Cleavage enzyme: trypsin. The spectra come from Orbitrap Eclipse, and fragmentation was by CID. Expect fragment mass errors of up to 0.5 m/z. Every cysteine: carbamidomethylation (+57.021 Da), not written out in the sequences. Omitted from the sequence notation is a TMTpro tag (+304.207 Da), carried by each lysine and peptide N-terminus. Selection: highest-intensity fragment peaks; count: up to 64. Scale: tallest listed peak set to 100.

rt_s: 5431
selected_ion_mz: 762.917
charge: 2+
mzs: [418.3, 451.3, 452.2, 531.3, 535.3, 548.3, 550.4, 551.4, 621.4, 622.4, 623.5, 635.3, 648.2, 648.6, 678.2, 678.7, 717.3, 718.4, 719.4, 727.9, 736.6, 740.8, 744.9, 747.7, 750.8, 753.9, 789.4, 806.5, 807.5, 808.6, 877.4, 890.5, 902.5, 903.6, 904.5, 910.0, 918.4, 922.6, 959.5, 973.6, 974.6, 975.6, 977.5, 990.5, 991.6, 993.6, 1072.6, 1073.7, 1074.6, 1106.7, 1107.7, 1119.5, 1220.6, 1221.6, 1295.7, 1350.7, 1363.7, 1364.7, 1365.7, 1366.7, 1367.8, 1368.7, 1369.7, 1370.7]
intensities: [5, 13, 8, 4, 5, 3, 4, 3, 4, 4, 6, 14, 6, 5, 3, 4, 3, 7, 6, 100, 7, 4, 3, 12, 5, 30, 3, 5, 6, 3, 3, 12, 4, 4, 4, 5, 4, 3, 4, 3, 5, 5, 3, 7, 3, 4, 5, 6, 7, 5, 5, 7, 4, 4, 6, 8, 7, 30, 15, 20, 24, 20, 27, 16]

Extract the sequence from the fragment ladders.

For precursor m/z 762.917 and charge 2+: neutral mass 1523.819 Da.

y series, read from the C-terminus, starting from water plus a proton (19.018):
y? 548.3: +529.3 = a gap, perhaps K(+304.21) + P
y? 635.3: +87.0 = S
y? 877.4: +242.1 = a gap, perhaps E + L/I, or N + Q
y? 990.5: +113.1 = L/I
y? 1119.5: +129.0 = E
Gap from the last y ion to MH+: 405.3 = T with the terminal +304.21

The b series goes from the N-terminus, and its starting value is a proton (1.007):
b2 535.3: +534.3 = a gap, perhaps D + D, or E + T, or M + V, after taking off the terminal +304.21
b? 890.5: +355.2 = a stretch of undetermined residues
b? 977.5: +87.0 = S
b? 1221.6: +244.1 = a gap, perhaps D + E, or F + P, or L/I + M, or M(+15.99) + P
b? 1350.7: +129.1 = E
Last b ion to MH+ minus water: 156.1 = R

The steps fix TEL[gap 242.1]S[gap 244.1]ER, where a mass stands for residues that they leave open. Each L may be isoleucine.

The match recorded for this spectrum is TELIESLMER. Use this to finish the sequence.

IE accounts for the 242.1 gap (calc. 242.127).
LM accounts for the 244.1 gap (calc. 244.125).
Total: 1523.819 Da calculated, 1523.819 Da from the precursor.

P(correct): 0.99
Fragment matches:
753.9: parent-H2O++
635.3: y5
890.5: b5
1350.7: b9
990.5: y8
1119.5: y9
1072.6: b7-H2O
535.3: b2
959.5: b6-H2O
1221.6: b8
531.3: y4-NH3
877.4: y7
548.3: y4
991.6: y8 M+1
977.5: b6